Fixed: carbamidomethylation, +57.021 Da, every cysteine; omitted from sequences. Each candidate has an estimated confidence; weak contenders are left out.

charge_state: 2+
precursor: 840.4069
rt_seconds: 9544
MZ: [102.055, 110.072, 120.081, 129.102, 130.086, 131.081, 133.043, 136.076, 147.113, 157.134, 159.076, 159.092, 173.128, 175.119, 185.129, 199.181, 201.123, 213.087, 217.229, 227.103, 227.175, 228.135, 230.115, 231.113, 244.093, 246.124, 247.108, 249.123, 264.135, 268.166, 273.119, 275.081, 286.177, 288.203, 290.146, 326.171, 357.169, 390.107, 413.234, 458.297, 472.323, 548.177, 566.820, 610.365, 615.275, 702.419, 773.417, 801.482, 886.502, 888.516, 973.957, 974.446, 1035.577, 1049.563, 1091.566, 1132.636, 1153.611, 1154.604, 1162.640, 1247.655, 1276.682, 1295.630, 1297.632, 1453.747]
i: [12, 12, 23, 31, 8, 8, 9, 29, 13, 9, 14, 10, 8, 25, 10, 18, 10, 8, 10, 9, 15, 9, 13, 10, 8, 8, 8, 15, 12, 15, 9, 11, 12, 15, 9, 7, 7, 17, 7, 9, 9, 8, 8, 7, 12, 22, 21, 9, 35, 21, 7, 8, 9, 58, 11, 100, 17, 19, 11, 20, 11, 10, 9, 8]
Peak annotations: 102.06 imm. E, 120.08 imm. F, 131.08 a2, 133.04 imm. C(cam), 159.08 b2, 175.12 y1, 273.12 b3, 288.20 y2, 390.11 internal NCD, 472.32 y4, 548.18 b5, 566.82 y10 2+, 702.42 y6, 801.48 y7, 888.52 y8, 1035.58 y9, 1132.64 y10, 1247.66 y11
Best match: SANCDPFSVTEALIR 99%
Share of listed intensity explained: 36%
Source protein: Glutamine synthetase (GLUL, P15104)
Position in protein: 343-357
Protein's organism: Homo sapiens
Order taken from the database: S1-A2, T10-E11, A12-L13

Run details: The sample derives from Homo sapiens. The sample: material: brain tissue; clinical group: idiopathic Parkinson's disease. The proteins had been digested by trypsin. Acquisition details: instrument Q Exactive HF, fragmentation HCD.